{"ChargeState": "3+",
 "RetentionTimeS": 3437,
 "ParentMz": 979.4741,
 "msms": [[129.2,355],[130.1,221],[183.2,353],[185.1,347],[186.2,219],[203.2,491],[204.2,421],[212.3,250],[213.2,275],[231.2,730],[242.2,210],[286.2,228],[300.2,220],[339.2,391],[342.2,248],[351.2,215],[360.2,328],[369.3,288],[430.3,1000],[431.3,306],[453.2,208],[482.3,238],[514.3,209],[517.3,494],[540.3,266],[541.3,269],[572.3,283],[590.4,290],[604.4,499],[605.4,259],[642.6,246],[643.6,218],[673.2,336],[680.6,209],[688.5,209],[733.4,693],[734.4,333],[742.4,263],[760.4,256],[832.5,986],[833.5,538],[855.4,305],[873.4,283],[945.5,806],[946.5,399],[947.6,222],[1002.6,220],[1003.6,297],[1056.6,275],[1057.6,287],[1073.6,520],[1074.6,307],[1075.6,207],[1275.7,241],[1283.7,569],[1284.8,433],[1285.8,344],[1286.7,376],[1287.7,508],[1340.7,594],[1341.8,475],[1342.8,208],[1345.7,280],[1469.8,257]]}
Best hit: TEETESTITTTTTAEGPIQIVESSPEGK 99%
Modified residues: none
Molecular formula: C122H202N30O53
Theoretical neutral mass: 2935.4034 Da
Intensity explained: 60%
Bond coverage: 14 of 27
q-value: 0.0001
Source protein: Lamin (A0A913XHC1)
Residues: 423-450
Taxon: Exaiptasia diaphana
Observed mass: 2935.400 Da
Stretches of unproven order: T1-E2, T4-E5, S6-A14, P17-I18, P25-E26, G27-K28
Peak labels: 204.2 y2; 430.3 y4; 517.3 y5; 604.4 y6; 733.4 y7; 832.5 y8; 945.5 y9; 1073.6 y10; 1283.7 y12; 642.6 y12++; 1340.7 y13; 1469.8 y14; 231.2 b2; 360.2 b3; 590.4 b5; 129.2 y1-H2O; 1056.6 y10-NH3; 213.2 b2-H2O; 342.2 b3-H2O; 572.3 b5-H2O; 760.4 b7-H2O; 873.4 b8-H2O; 203.2 a2; 431.3 y4 iso1; 605.4 y6 iso1; 833.5 y8 iso1; 946.5 y9 iso1; 1074.6 y10 iso1; 1284.8 y12 iso1; 1341.8 y13 iso1

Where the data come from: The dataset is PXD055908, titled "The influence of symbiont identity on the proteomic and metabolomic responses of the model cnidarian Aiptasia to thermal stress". Species sampled: Exaiptasia diaphana. The sample: material: host tissue fraction (symbionts removed). The sample was digested using trypsin. Peptides were fragmented with HCD and the spectra were recorded on Orbitrap Fusion Lumos. The fragment scans are low resolution (about ±0.5 m/z).